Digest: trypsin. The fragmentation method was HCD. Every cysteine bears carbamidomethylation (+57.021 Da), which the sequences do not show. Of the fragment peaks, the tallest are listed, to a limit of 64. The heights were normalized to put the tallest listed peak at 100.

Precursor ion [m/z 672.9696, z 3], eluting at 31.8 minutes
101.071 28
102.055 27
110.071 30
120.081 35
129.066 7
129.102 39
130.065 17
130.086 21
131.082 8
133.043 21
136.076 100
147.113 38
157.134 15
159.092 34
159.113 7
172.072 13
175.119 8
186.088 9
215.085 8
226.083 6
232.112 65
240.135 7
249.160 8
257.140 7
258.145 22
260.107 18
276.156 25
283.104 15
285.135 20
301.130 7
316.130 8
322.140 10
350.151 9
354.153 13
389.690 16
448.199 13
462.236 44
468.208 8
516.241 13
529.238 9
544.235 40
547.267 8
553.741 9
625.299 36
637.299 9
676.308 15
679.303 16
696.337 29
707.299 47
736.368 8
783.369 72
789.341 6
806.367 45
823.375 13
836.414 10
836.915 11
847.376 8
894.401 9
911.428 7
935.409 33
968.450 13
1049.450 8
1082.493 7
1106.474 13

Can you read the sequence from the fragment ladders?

For precursor m/z 672.9696 and charge 3+: neutral mass 2015.887 Da.

y ladder from the C-terminus, baseline water + proton = 19.018:
y1 147.113: +128.095 = K
y2 276.156: +129.043 = E
y3 462.236: +186.080 = W
y4 625.299: +163.063 = Y
y5 696.337: +71.038 = A
y6 783.369: +87.032 = S
y7 911.428: +128.059 = Q
y8 968.450: +57.022 = G
y9 1082.493: +114.043 = N
Intact peptide (MH+) less the final y ion: 934.40 = a gap, left open

b-ion ladder, read starting at the N-terminus, from a single proton (1.007):
b2 260.107: +259.100 = tentatively C(+57.02) + V, or M + Q, order unknown
b4 544.235: +284.128 = tentatively F + H, order unknown
b5 707.299: +163.064 = Y
b6 806.367: +99.068 = V
b7 935.409: +129.042 = E
b8 1049.450: +114.041 = N
b9 1106.474: +57.024 = G

That gives [259.100 Da][284.128 Da]YVENGQSAYWEK; these steps do not settle the rest.

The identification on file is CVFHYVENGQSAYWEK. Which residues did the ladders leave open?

- C[Carbamidomethyl]V: calculated 259.099, observed 259.100
- FH: calculated 284.127, observed 284.128
Calculated mass 2015.884 Da; observed 2015.887 Da.

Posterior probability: 0.99
Assigned peaks: y1 at 147.113, y2 at 276.156, y3 at 462.236, y4 at 625.299, y5 at 696.337, y6 at 783.369, y7 at 911.428, y8 at 968.450, y9 at 1082.493, b2 at 260.107, b4 at 544.235, b5 at 707.299, b5++ at 354.153, b6 at 806.367, b7 at 935.409, b7++ at 468.208, b8 at 1049.450, b9 at 1106.474, b9++ at 553.741, y1-H2O at 129.102, y1-NH3 at 130.086, y2-H2O at 258.145, y5-NH3 at 679.303, y7-NH3 at 894.401, a1 at 133.043, a2 at 232.112, a4 at 516.241, NG internal at 172.072, GQ internal at 186.088, FH-CO internal at 257.140, FH internal at 285.135, HY internal at 301.130, WE internal at 316.130, SAY internal at 322.140, YW internal at 350.151, FHY internal at 448.199, HYVE internal at 529.238, VFHY internal at 547.267, imm. Q at 101.071, imm. E at 102.055, imm. H at 110.071, imm. F at 120.081, imm. Y at 136.076, imm. W at 159.092